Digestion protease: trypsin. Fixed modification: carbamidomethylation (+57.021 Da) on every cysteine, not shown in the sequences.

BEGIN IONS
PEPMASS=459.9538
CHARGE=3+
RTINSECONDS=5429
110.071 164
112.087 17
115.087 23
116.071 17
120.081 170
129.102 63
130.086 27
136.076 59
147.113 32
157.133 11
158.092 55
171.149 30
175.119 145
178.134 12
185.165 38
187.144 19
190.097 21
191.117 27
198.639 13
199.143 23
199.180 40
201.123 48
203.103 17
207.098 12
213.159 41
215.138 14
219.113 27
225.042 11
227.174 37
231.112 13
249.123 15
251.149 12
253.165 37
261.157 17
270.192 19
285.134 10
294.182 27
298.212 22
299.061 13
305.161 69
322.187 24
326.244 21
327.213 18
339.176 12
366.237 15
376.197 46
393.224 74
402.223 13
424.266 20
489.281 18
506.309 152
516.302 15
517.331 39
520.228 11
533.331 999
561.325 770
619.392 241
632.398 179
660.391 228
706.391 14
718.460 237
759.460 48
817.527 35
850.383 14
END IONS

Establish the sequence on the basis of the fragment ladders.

Precursor m/z 459.9538, charge 3+, neutral mass 1376.840 Da.

y series read C-terminus first; origin at water plus a proton (19.018):
y1 175.119: +156.101 = R
y2 322.187: +147.068 = F
y3 393.224: +71.037 = A
y4 506.309: +113.085 = L/I
y5 619.392: +113.083 = L/I
y6 718.460: +99.068 = V
y7 817.527: +99.067 = V
Delta (MH+ - last y): 560.32 = an open gap

b-ion ladder, read starting at the N-terminus, from a single proton (1.007):
b2 270.192: +269.185 = maybe L/I + R; order not shown
b3 327.213: +57.021 = G
b4 424.266: +97.053 = P
b5 561.325: +137.059 = H
b6 660.391: +99.066 = V
b7 759.460: +99.069 = V

These singly charged ions give only part of the sequence: [269.185 Da]GPHVVLLAFR. L stands for leucine or isoleucine, which have the same mass.

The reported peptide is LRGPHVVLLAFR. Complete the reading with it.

269.185: LR, 269.185 by calculation
Whole peptide: calculated 1376.840 Da, measured 1376.840.

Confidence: very high, 99%
Ion assignments: 110.071 (H immonium) | 112.087 (R-17 immonium) | 120.081 (F immonium) | 158.092 (y1-17) | 171.149 (internal VV-28) | 175.119 (y1) | 185.165 (internal VL-28) | 191.117 (internal AF-28) | 199.143 (internal VV) | 199.180 (internal LL-28) | 213.159 (internal VL) | 219.113 (internal AF) | 227.174 (internal LL) | 253.165 (b2-17) | 270.192 (b2) | 298.212 (internal LLA) | 305.161 (y2-17) | 322.187 (y2) | 326.244 (internal VLL) | 327.213 (b3) | 376.197 (y3-17) | 393.224 (y3) | 424.266 (b4) | 489.281 (y4-17) | 506.309 (y4) | 533.331 (a5) | 561.325 (b5) | 619.392 (y5) | 632.398 (a6) | 660.391 (b6) | 718.460 (y6) | 759.460 (b7) | 817.527 (y7)